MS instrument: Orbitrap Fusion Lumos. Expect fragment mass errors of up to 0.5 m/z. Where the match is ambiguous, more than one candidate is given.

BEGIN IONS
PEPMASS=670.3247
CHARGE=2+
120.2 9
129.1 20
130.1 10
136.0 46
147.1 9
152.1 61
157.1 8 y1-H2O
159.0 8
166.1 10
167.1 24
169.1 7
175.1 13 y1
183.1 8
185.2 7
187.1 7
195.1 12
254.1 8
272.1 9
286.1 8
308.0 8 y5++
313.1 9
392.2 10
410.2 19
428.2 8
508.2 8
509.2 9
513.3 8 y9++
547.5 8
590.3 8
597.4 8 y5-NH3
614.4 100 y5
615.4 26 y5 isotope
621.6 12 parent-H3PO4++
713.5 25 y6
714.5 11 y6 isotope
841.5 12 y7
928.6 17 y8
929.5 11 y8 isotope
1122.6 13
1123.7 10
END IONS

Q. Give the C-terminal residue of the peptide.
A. R, that is, arginine.

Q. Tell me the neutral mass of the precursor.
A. 1338.635 Da [(m/z − 1.00728) × 2].

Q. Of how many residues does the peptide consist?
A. Number of residues: 11.

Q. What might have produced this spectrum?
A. FS(+79.97)PSQVPIQTR
Match confidence: high

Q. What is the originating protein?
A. Calmodulin-regulated spectrin-associated protein 2 (Camsap2, Q8C1B1), residues 991 to 1001.

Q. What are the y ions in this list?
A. y1, y5, y6, y7, y8 and y9.